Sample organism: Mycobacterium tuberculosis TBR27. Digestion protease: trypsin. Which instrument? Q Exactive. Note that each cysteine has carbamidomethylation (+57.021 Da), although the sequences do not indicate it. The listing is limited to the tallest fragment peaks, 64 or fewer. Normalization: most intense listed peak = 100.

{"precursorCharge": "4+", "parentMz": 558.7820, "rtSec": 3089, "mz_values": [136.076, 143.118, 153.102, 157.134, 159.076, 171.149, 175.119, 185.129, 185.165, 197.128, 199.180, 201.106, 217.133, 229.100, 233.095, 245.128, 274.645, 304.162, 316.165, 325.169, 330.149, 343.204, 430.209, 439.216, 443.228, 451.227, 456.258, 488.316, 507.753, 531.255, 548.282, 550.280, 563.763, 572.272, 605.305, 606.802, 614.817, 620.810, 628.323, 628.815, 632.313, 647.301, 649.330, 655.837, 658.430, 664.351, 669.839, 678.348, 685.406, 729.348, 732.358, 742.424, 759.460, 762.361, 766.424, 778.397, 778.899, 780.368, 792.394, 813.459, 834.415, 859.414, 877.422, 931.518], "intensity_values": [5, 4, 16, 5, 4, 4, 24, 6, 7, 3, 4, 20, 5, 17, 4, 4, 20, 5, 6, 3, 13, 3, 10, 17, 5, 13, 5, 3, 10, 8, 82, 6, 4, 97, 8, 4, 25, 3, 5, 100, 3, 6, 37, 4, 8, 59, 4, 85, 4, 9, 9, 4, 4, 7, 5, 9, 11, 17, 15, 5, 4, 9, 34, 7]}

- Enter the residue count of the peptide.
  Residue count: 19.

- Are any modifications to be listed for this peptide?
  No, none.

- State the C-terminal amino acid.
  That is arginine (R).

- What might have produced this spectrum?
  - RVAETGDREELVPMTPFER (confident)

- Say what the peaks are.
  628.82 -> b11²⁺, 572.27 -> b10²⁺, 678.35 -> b12²⁺, 548.28 -> y4, 649.33 -> y5, 877.42 -> y7, 175.12 -> y1, 201.11 -> internal-PM-CO, 274.65 -> y4²⁺, 780.37 -> y6, 439.22 -> y7²⁺, 229.10 -> internal-PM, 792.39 -> b14²⁺, 451.23 -> y3, 330.15 -> internal-PMT, 430.21 -> y7-H2O²⁺, 507.75 -> b9²⁺, 729.35 -> b7, 859.41 -> y7-H2O, 531.26 -> y4-NH3, 762.36 -> y6-H2O, 316.17 -> y5-H2O²⁺, 456.26 -> b4, 443.23 -> b8²⁺, 217.13 -> internal-PF-CO, 304.16 -> y2, 669.84 -> b12-NH3²⁺, 563.76 -> b10-NH3²⁺, 233.10 -> internal-MT, 245.13 -> internal-PF, 159.08 -> internal-TG, 325.17 -> y5²⁺, 197.13 -> internal-VP

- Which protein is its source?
  Protein similar to JAG protein (ERS007703_00328, A0A0U0QK94), residues 138 to 156; number of other genes with the same peptide: 1.

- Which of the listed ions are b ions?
  b4, b7, b8, b9, b10, b11, b12 and b14.

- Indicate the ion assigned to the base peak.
  Ion: b11²⁺. m/z: 628.815. Corresponds to the first 11 residues (RVAETGDREEL), charge 2+.